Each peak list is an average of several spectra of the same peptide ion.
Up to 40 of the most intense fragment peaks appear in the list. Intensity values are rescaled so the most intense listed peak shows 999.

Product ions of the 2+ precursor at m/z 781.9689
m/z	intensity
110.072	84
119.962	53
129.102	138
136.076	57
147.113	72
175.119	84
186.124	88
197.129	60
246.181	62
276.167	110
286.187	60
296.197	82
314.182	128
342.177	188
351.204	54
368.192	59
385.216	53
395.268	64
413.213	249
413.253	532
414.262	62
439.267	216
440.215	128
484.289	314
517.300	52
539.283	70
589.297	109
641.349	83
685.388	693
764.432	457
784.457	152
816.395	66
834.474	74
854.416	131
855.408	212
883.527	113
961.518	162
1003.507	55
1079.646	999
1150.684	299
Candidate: KGNLAFVYTLVLPK
Probability: 0.90
PTMs: none; Elemental formula: C76H123N17O18; Theoretical neutral mass: 1561.9232 Da; Matched intensity: 38%; Bond coverage: 4 of 13; Residues whose order the peaks leave open: K1-G2, N3-L4, F6-P13
Fragment ions:
129.102  y1-H2O
136.076  Imm-Y
147.113  y1
186.124  b2
413.253  b4
414.262  b4 13C
484.289  b5
1079.646  y9
1150.684  y10

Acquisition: Sample: Escherichia coli. How were the ions fragmented? By HCD.